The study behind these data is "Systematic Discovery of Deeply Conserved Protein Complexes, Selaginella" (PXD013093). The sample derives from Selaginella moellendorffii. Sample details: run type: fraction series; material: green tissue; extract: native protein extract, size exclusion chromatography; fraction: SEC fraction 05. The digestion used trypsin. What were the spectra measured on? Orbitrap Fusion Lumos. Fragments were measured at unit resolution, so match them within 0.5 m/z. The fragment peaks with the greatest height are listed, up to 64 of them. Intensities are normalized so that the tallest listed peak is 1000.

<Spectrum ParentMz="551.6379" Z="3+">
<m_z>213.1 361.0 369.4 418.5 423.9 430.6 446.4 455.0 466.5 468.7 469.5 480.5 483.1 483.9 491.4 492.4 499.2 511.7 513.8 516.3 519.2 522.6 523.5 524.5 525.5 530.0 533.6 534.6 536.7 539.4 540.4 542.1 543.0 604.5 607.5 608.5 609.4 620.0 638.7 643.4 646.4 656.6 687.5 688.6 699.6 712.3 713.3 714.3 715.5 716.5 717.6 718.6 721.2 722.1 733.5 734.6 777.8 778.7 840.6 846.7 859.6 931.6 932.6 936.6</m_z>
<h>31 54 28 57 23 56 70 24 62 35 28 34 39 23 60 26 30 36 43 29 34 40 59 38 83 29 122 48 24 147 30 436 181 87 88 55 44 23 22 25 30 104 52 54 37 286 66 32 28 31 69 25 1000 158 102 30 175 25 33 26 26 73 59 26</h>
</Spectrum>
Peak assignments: 491.4: y4, 604.5: y5 +I, 717.6: y6 +I, 931.6: y8 +TL, 466.5: y8++, 656.6: y11++ +ENH, 721.2: y12++ +E, 777.8: y13++ +L, 213.1: b2 +VL, 936.6: b8, 525.5: b9++ +I, 712.3: y12-H2O++ or y12-NH3++, 492.4: y4 13C, 718.6: y6 13C
Peptide call: VLEENHTLIIGWTK
Match confidence: near certain
Mods: none | Theoretical neutral mass: 1651.8934 Da | Mass error: -0.9 ppm | Explained intensity: 43% | Bond coverage: 7 of 13 | Order not shown by the fragments: E4-H6, T7-L8, G11-K14